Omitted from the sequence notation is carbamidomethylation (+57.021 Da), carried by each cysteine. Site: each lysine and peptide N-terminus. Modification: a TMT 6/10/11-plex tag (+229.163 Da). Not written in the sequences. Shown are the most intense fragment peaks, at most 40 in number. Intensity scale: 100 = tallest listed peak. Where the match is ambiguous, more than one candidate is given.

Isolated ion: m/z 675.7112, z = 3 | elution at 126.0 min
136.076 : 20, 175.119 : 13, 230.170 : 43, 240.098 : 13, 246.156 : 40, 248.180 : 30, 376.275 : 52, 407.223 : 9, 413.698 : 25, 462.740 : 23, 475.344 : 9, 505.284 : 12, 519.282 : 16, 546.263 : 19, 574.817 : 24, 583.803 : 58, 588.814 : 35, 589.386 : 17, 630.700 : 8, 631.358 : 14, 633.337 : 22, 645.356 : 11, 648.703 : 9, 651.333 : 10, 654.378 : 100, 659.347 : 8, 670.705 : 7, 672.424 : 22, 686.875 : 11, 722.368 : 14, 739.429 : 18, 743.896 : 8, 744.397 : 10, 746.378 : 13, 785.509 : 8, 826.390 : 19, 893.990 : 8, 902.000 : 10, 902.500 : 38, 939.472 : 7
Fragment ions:
- y1 +K, 376.275
- y2 +V, 475.344
- y3 +N, 589.386
- b7++, 588.814
- b8++ +L, 645.356
- y4-CH4SO, 672.424
- y5-CH4SO, 785.509
- b4-NH3, 739.429
- b5-NH3, 902.500
- precursor-CH4SO+++, 654.378
- immonium Y, 136.076
- tag ion, 230.170
Proposed sequence: QLREYQELM(ox)NVK
ID confidence: probable
PTMs: oxidation on M9
Precursor error: -0.6 ppm
Backbone bonds with an ion: 5 of 11
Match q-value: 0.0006
Taxon: Homo sapiens
Measured neutral mass: 2024.112 Da

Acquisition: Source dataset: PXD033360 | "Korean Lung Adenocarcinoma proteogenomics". Sample organism: Homo sapiens. Sample conditions: material: lung tissue; clinical group: never-smoker lung adenocarcinoma without EGFR or ALK alteration; extract: tryptic peptides, high-pH reversed-phase fraction, global proteome; fraction: 18. Proteolytic enzyme: trypsin. Measured on Q Exactive (HCD).